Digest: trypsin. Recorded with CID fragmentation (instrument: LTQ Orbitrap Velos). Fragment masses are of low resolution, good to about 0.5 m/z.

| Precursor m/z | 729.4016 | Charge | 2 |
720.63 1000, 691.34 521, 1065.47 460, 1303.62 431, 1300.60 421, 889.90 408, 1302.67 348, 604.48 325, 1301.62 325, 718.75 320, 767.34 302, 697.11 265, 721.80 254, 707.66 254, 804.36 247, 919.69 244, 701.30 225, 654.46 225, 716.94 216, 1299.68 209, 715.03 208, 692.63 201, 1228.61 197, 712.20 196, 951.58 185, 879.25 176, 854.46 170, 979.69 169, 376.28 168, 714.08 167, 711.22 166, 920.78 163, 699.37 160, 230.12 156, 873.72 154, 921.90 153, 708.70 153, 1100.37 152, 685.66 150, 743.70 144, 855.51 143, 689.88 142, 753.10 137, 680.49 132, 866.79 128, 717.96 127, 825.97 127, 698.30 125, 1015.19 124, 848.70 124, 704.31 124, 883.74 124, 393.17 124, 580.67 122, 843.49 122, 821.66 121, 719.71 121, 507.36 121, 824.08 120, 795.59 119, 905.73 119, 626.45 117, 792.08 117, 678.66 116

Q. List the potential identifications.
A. {"[+229.1629]-YNFLSC[+125.0477]K[+229.1629]": "almost certain, 99%"}

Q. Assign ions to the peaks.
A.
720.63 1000 [prec-H2O++], 691.34 521 [y3], 1065.47 460 [y6], 1303.62 431 [none], 1300.60 421 [none], 889.90 408 [none], 1302.67 348 [none], 604.48 325 [y2], 1301.62 325 [none], 718.75 320 [none], 767.34 302 [b4], 697.11 265 [none], 721.80 254 [none], 707.66 254 [none], 804.36 247 [y4], 919.69 244 [none], 701.30 225 [none], 654.46 225 [b3], 716.94 216 [none], 1299.68 209 [none], 715.03 208 [none], 692.63 201 [none], 1228.61 197 [none], 712.20 196 [none], 951.58 185 [y5], 879.25 176 [none], 854.46 170 [b5], 979.69 169 [none], 376.28 168 [y1], 714.08 167 [none], 711.22 166 [none], 920.78 163 [none], 699.37 160 [none], 230.12 156 [none], 873.72 154 [none], 921.90 153 [none], 708.70 153 [none], 1100.37 152 [none], 685.66 150 [none], 743.70 144 [none], 855.51 143 [none], 689.88 142 [none], 753.10 137 [none], 680.49 132 [none], 866.79 128 [none], 717.96 127 [none], 825.97 127 [none], 698.30 125 [none], 1015.19 124 [none], 848.70 124 [none], 704.31 124 [none], 883.74 124 [none], 393.17 124 [b1], 580.67 122 [none], 843.49 122 [none], 821.66 121 [none], 719.71 121 [none], 507.36 121 [b2], 824.08 120 [none], 795.59 119 [none], 905.73 119 [none], 626.45 117 [a3], 792.08 117 [none], 678.66 116 [none]

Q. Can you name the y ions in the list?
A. y1, y2, y3, y4, y5 and y6.

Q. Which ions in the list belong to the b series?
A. b1, b2, b3, b4 and b5.